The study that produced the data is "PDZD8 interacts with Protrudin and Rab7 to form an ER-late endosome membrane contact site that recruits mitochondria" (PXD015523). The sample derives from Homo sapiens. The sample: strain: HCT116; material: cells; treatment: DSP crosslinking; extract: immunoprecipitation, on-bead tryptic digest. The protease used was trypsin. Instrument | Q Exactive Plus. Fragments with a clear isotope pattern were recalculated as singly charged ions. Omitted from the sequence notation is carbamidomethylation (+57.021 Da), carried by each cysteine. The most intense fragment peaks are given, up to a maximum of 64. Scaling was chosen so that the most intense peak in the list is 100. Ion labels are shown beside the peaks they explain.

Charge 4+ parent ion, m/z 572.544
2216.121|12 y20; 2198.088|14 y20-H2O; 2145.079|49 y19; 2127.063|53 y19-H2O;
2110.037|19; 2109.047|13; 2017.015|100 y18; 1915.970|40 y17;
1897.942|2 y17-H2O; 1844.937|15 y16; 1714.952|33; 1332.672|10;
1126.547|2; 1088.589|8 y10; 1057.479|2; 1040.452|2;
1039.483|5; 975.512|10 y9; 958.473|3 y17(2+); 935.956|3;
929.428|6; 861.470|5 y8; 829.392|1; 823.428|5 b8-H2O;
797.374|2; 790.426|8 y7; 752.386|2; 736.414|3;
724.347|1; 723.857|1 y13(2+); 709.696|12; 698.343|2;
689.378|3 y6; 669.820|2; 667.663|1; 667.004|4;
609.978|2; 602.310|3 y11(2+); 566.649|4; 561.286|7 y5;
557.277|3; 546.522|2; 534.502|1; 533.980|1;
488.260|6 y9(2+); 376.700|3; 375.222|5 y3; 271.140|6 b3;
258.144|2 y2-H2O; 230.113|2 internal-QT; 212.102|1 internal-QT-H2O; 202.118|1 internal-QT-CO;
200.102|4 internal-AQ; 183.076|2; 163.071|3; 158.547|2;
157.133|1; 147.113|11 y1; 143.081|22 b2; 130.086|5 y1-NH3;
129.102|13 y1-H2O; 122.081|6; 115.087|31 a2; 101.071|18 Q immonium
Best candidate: AAQTAERLDQDINATKADVEK (99%)
Modified residues: none | Chemical formula: C94H159N29O37 | Calculated mass: 2286.1452 Da | Explained intensity: 75% | Backbone bonds with an ion: 15 of 20 | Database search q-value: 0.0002 | Measured neutral mass: 2286.147 Da